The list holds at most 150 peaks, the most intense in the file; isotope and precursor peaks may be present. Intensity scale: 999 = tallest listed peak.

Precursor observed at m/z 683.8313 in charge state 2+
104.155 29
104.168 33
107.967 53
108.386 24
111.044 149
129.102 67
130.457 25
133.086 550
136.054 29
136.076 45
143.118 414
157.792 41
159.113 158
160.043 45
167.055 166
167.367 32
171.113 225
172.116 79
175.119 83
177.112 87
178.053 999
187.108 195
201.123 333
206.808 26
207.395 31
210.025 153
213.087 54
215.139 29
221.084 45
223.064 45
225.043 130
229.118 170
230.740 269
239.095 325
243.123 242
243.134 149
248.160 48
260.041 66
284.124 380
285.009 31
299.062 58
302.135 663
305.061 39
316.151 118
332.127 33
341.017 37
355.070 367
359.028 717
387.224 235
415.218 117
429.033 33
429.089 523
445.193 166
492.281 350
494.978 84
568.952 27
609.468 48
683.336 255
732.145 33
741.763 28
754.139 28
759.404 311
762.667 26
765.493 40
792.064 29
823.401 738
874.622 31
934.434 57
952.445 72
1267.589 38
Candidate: VSDIEPSM[+15.9949]PFTK - 99%
PTMs: oxidation on M8; Chemical formula: C60H95N13O21S; Calculated monoisotopic mass: 1365.6486 Da; Share of listed intensity explained: 33%; Cleavages seen: 7 of 11; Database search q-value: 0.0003; Source protein: Presequence protease, mitochondrial (Pitrm1, Q8K411); Residues: 562-573; Precursor neutral mass: 1365.648 Da; Residues whose order the peaks leave open: P6-M8, P9-F10, T11-K12
Peak identities:
mz,ion
129.102,y1-H2O
159.113,a2
187.108,b2
248.160,y2
284.124,b3-H2O
302.135,b3
316.151,int(SDI)
332.127,int(PSM[+15.9949])
387.224,a4
415.218,b4
445.193,int(SDIE)
492.281,y4
759.404,y7-CH4SO
823.401,y7
934.434,y8-H2O
952.445,y8
1267.589,y11

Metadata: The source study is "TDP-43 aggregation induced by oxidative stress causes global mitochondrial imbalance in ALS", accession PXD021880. This sample is of Mus musculus origin. The peptides come from proteins digested with trypsin. MS instrument: Q Exactive HF. Multiply charged fragments may be listed at their singly charged m/z, since the data were charge-deconvoluted.